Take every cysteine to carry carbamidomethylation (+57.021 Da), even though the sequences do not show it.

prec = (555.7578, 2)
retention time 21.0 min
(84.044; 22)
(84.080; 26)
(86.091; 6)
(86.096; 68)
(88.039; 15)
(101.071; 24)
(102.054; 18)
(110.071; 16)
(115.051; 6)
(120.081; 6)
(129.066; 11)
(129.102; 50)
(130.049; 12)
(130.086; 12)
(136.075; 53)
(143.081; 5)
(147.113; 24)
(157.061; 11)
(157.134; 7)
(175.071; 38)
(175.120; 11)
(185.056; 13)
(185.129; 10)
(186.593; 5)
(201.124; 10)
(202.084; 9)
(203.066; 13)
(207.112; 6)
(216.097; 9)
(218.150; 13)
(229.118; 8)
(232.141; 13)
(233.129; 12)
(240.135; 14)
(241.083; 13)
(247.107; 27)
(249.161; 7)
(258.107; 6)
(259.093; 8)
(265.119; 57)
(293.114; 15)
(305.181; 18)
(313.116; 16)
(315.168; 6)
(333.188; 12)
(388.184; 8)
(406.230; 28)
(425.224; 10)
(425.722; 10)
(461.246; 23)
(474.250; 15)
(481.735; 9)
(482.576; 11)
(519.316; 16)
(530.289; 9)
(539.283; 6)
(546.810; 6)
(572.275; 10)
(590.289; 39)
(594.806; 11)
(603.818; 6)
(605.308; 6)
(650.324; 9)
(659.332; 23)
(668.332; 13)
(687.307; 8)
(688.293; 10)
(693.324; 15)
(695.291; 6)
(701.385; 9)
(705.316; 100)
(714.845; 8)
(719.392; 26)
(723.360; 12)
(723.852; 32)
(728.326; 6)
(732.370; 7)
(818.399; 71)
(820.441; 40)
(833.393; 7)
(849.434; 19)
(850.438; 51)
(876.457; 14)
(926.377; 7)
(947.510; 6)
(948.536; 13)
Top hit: EYLDEQTGR (confidence 0.99)
PTMs: none | Molecular formula: C46H71N13O19 | Theoretical neutral mass: 1109.4989 Da | Explained intensity: 39% | Cleavages seen: 7 of 8 | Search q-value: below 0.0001 | Protein's organism: Toxoplasma gondii | Neutral mass: 1109.501 Da | Stretches of unproven order: E1-Y2
Explained peaks:
  705.316 y6
  818.399 y7
  86.096 immonium L/I
  265.119 a2
  136.075 immonium Y
  590.289 y5
  101.071 immonium Q
  461.246 y4
  84.044 immonium E-18
  102.054 a1
  88.039 immonium D
  293.114 b2
  232.141 y2
  333.188 y3
  175.120 y1
  572.275 y5-18
  688.293 y6-17
  687.307 y6-18
  388.184 b3-18

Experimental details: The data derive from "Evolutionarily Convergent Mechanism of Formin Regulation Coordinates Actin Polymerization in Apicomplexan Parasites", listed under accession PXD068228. The origin of the sample is Toxoplasma gondii ME49. Recorded for this sample: strain: ME49; extract: in-gel tryptic digest. Proteolysis was carried out with trypsin. Instrument = Orbitrap Eclipse.